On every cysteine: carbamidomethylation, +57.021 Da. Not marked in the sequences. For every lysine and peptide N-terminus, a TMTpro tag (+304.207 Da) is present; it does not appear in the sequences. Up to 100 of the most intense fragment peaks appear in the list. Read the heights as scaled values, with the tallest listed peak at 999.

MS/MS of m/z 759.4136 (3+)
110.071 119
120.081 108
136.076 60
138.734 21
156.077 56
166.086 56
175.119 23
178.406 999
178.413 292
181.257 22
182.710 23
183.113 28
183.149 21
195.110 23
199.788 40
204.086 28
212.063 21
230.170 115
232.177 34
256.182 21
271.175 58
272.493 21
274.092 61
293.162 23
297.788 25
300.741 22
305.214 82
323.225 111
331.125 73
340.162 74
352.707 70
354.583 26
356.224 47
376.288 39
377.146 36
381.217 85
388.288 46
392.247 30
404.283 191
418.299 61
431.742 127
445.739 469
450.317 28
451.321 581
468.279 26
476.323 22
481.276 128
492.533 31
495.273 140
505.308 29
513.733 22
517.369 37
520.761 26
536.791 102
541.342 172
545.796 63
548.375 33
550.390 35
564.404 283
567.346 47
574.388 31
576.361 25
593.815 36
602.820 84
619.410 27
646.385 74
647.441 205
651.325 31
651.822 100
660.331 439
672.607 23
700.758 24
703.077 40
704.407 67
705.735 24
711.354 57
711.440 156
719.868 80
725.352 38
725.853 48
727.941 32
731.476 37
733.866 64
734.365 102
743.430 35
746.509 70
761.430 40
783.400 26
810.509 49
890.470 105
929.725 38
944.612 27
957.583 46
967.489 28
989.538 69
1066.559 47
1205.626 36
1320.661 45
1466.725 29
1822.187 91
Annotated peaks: 451.321 -> y1 | 445.739 -> b5 2+ | 660.331 -> b9 2+ | 564.404 -> y2 | 647.441 -> y3-CH4SO | 404.283 -> b1 | 541.342 -> b2 | 711.440 -> y3 | 495.273 -> b6 2+ | 110.071 -> imm(H) | 120.081 -> imm(F) | 890.470 -> b5 | 734.365 -> b10 2+ iso1 | 536.791 -> b7-H2O 2+ | 651.822 -> b9-NH3 2+ | 381.217 -> b4 2+ | 602.820 -> b8 2+ | 305.214 -> intact tag | 331.125 -> internal TND | 746.509 -> y4-CH4SO | 352.707 -> b3 2+ | 989.538 -> b6 | 704.407 -> b3 | 733.866 -> b10 2+ | 545.796 -> b7 2+ | 136.076 -> imm(Y) | 271.175 -> b2 2+ | 810.509 -> y4 | 725.853 -> b10-NH3 2+ iso1 | 356.224 -> y3 2+ | 957.583 -> y5 | 761.430 -> b4 | 376.288 -> a1 | 725.352 -> b10-NH3 2+ | 593.815 -> b8-H2O 2+ | 377.146 -> internal NDF | 651.325 -> b9-H2O 2+ | 1466.725 -> b10 | 783.400 -> b11 2+
Top candidate: VHYGEVTNDFVM[Oxidation]LK
Reliability: 99%
Other possibilities: -
Modified residues: oxidation on M12
Monoisotopic mass: 2275.2168 Da
Cleavages seen: 13 of 13
Source protein: Large ribosomal subunit protein uL3 (RPL3, P39023)
Protein positions: 321-334
Protein's organism: Homo sapiens
Neutral mass: 2275.219 Da
Residues whose order the peaks leave open: none

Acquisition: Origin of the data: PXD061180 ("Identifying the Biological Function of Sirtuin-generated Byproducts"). Species: Homo sapiens. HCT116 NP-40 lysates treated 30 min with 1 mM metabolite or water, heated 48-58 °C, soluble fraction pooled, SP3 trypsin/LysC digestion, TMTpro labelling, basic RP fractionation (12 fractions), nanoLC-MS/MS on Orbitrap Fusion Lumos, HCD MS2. The sample: strain: HCT116; material: cell lysate; extract: soluble fraction after 48-58 °C heat gradient; multiplexed treatments: water control, O-acetyl-ADP-ribose, ADP-ribose, nicotinamide, NAD, AMP (1 mM each). The protease here was trypsin. Mass spectrometer: Orbitrap Fusion Lumos. Fragmentation method: HCD.